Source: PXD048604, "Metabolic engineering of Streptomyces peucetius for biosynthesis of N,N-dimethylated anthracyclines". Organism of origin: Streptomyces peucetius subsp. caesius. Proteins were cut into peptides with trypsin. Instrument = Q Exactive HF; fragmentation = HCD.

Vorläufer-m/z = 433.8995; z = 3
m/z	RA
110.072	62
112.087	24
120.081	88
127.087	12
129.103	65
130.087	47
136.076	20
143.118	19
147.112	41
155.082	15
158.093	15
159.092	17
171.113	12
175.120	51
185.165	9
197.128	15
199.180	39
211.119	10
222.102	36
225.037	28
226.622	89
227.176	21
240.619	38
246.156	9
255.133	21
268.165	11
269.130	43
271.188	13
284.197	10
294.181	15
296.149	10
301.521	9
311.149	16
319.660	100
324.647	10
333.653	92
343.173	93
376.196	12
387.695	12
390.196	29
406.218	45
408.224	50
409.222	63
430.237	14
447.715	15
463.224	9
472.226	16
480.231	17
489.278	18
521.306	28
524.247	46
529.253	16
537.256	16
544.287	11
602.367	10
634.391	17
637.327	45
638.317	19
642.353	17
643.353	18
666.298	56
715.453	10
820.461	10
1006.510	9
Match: ARDHGELLGGFK
ID confidence: near certain, 99%
Modifications: none
Formula: C57H90N18O17
Precursor error: +2.7 ppm
Intensity explained: 52%
Cleavages seen: 8 of 11
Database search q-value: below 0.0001
Residues whose order the peaks leave open: A1-D3
Fragment matches:
m/z 343.17: b(3)
m/z 333.65: b(6)++
m/z 120.08: imm(F)
m/z 129.10: y(1)-H2O
m/z 110.07: imm(H)
m/z 666.30: b(6)
m/z 408.22: y(4)
m/z 130.09: y(1)-NH3
m/z 269.13: b(5)++
m/z 147.11: y(1)
m/z 199.18: int(LL-CO)
m/z 240.62: b(4)++
m/z 390.20: b(7)++
m/z 521.31: y(5)
m/z 112.09: imm(R-NH3)
m/z 227.18: int(LL)
m/z 143.12: int(LG-CO)
m/z 480.23: b(4)
m/z 634.39: y(6)
m/z 537.26: b(5)
m/z 294.18: y(2)
m/z 171.11: int(LG)
m/z 284.20: int(LLG)
m/z 211.12: b(2)-NH3
m/z 324.65: b(6)-H2O++
m/z 820.46: y(8)
m/z 1006.51: b(10)
Probable co-eluting peptide: RADWHLDYAR (3+, m/z 434.88): y(1) 175.12, y(2) 246.16, y(3) 409.22, y(4) 524.25, b(4) 529.25, y(5) 637.33